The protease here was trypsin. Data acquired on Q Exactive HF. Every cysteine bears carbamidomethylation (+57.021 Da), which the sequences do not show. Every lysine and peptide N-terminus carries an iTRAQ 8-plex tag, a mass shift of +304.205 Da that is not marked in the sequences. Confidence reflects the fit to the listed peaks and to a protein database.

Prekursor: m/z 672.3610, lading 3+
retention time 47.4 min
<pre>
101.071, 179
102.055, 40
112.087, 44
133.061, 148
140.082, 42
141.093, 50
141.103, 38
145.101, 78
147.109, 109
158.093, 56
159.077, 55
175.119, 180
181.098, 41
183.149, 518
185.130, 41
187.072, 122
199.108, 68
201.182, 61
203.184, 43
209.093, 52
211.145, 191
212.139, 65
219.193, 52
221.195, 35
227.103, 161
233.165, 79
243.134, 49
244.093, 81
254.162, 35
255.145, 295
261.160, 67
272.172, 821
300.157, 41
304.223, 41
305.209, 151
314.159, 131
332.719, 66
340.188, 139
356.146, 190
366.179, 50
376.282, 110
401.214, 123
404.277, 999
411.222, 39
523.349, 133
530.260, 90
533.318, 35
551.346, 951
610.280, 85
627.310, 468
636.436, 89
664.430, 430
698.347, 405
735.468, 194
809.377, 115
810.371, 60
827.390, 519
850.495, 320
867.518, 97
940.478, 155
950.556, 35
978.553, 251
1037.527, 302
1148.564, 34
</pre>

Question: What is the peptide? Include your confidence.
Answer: VFLADQPIEAPEEPR
Reliability: confident, 99%

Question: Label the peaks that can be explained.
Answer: Imm-Q 101.071 | Imm-E 102.055 | Imm-R-NH3 112.087 | y1-NH3 158.093 | int(AD-CO) 159.077 | y1 175.119 | int(PI-CO) 183.149 | int(LA) 185.130 | int(AD) 187.072 | int(PE-CO) 199.108 | int(PE-H2O) 209.093 | int(PI) 211.145 | int(PE) 227.103 | int(FL-CO) 233.165 | int(IE) 243.134 | int(DQ) 244.093 | y2-H2O 254.162 | y2-NH3 255.145 | int(FL) 261.160 | y2 272.172 | int(LAD) 300.157 | y5²⁺ 314.159 | int(PIE) 340.188 | int(PEE) 356.146 | a1 376.282 | y3 401.214 | b1 404.277 | int(PIEA) 411.222 | a2 523.349 | y4 530.260 | b2 551.346 | y5-NH3 610.280 | y5 627.310 | a3 636.436 | b3 664.430 | y6 698.347 | b4 735.468 | y7-H2O 809.377 | y7-NH3 810.371 | y7 827.390 | b5 850.495 | y8 940.478 | a6 950.556 | b6 978.553 | y9 1037.527 | y10-NH3 1148.564

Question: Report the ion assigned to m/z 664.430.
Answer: Ion: b3. m/z: 664.430. Corresponds to the first 3 residues (VFL), charge 1+.

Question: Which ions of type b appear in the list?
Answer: b1, b2, b3, b4, b5 and b6.